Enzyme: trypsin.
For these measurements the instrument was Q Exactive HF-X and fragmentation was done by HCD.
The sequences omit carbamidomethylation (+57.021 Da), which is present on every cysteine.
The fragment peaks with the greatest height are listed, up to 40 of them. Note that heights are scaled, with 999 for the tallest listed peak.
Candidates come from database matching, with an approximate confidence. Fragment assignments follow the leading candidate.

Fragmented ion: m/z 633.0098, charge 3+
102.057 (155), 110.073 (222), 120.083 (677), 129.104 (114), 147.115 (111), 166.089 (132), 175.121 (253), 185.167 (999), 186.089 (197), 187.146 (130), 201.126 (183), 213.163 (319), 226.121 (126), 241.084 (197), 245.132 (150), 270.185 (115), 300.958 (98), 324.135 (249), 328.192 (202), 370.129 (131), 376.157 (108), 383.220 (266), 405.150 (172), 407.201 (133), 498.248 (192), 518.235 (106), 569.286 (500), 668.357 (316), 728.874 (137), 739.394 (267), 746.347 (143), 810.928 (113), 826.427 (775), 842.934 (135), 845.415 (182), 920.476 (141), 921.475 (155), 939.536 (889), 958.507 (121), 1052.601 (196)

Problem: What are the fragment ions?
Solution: 175.121 is y1 +R, 383.220 is y3 +AH, 498.248 is y4 +D, 569.286 is y5 +A, 668.357 is y6 +V, 739.394 is y7 +A, 826.427 is y8 +S, 1052.601 is y10 +IL, 728.874 is y13 2+ +M[+15.9949]EQ, 842.934 is y15 2+ +DI, 213.163 is b2 +VI, 328.192 is b3 +D, 845.415 is b7, 958.507 is b8 +I, 810.928 is y15-CH4SO 2+, 185.167 is a2, 201.126 is int. LS, 324.135 is int. DAH, 376.157 is int. DIM[+15.9949], 405.150 is int. M[+15.9949]EQ, 518.235 is int. IM[+15.9949]EQ, 102.057 is Imm-E, 110.073 is Imm-H

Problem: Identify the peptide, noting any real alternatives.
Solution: VIDIM[+15.9949]EQILSAVADAHR
How sure: 99%
Close rivals: n/a

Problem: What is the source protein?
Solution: non-specific serine/threonine protein kinase (pknB, A0AAW9JYJ3, Carnobacterium maltaromaticum), residues 111 to 127.